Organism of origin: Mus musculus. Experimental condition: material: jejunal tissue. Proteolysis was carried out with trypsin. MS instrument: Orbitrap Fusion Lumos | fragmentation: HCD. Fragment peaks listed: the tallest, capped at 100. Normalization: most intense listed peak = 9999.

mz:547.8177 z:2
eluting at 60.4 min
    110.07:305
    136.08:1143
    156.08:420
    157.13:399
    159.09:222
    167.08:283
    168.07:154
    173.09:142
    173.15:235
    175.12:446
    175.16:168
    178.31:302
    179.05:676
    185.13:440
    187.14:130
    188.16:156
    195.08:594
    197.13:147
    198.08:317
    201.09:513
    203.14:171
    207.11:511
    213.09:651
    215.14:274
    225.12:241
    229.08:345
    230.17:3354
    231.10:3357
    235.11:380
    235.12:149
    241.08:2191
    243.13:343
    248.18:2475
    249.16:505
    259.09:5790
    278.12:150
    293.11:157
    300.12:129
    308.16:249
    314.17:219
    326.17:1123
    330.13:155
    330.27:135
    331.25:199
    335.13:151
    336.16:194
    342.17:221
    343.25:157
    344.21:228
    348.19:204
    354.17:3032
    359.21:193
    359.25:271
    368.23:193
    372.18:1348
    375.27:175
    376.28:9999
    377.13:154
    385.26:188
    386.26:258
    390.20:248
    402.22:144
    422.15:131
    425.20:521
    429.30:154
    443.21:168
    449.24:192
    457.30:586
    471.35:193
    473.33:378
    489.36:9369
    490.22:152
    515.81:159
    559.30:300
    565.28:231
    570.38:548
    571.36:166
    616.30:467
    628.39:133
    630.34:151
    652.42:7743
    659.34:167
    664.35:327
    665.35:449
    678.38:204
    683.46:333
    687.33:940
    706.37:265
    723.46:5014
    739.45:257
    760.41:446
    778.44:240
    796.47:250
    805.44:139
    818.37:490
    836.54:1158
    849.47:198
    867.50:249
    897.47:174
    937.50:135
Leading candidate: EELAYLK[+229.1629] (98%)
Mods: a TMT 6/10/11-plex tag on K7
Precursor error: -1.2 ppm
Share of listed intensity explained: 71%
Bonds covered: 5 of 6
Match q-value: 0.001
Measured neutral mass: 1093.621 Da
Peak annotations:
immonium Y 136.08
LA-CO internal 157.13
LA internal 185.13
AY-CO internal 207.11
EL-CO internal 215.14
EL-H2O internal 225.12
cleaved tag 230.17
a2 231.10
AY internal 235.11
b2-H2O 241.08
EL internal 243.13
b2 259.09
ELA internal 314.17
LAY internal 348.19
b3-H2O 354.17
y1-NH3 359.25
b3 372.18
y1 376.28
b4-H2O 425.20
b4 443.21
y2-H2O 471.35
y2 489.36
y3 652.42
y4 723.46
y5 836.54